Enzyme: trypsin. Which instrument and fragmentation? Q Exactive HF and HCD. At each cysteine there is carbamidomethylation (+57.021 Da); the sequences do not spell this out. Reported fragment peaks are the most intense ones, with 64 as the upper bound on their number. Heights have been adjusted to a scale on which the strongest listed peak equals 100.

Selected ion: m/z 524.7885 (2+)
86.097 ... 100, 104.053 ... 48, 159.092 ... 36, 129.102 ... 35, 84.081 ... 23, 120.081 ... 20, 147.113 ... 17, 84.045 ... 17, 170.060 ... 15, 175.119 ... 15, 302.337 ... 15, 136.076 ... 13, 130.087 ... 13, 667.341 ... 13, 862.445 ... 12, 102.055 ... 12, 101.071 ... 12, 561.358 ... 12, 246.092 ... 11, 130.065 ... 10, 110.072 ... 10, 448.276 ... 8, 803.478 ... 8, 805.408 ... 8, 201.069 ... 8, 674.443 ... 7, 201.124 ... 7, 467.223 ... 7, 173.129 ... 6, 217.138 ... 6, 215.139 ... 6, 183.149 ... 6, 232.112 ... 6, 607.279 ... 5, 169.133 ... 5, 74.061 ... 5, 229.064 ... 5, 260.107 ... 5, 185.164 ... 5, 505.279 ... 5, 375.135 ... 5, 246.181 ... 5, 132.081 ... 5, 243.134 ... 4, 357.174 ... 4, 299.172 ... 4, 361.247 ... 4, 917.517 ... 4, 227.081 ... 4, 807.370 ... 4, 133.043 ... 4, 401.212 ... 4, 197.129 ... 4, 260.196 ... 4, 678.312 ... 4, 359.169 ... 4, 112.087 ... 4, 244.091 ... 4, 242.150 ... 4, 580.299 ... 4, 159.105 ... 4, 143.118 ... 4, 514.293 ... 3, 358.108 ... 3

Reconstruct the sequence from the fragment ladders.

The uncharged mass of the precursor at m/z 524.7885 (2+) is 1047.562 Da.

Stepping through the y ions from the C-terminus, beginning from water plus a proton (19.018):
y1 147.113: +128.095 = K
y2 260.196: +113.083 = L/I
y3 361.247: +101.051 = T
y4 448.276: +87.029 = S
y5 561.358: +113.082 = L/I
y6 674.443: +113.085 = L/I
y7 803.478: +129.035 = E
y8 917.517: +114.039 = N
Mass difference, last y ion to MH+: 131.05 = M

Beginning at a proton (1.007), read the b ions from the N-terminus:
b2 246.092: +245.085 = tentatively M + N, order unknown
b3 375.135: +129.043 = E

We match the spectrum to MNELLSTIK, calculated mass 1047.563 Da. Telling L from I takes more than these masses.

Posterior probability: 99%
Fragment assignments: 74.06: imm. T; 84.05: imm. E-18; 84.08: imm. K-17; 86.10: imm. L/I; 102.06: imm. E; 104.05: imm. M; 129.10: y1-18; 130.09: y1-17; 147.11: y1; 229.06: b2-17; 246.09: b2; 260.20: y2; 357.17: int. NEL; 358.11: b3-17; 361.25: y3; 375.14: b3; 448.28: y4; 561.36: y5; 674.44: y6; 803.48: y7; 917.52: y8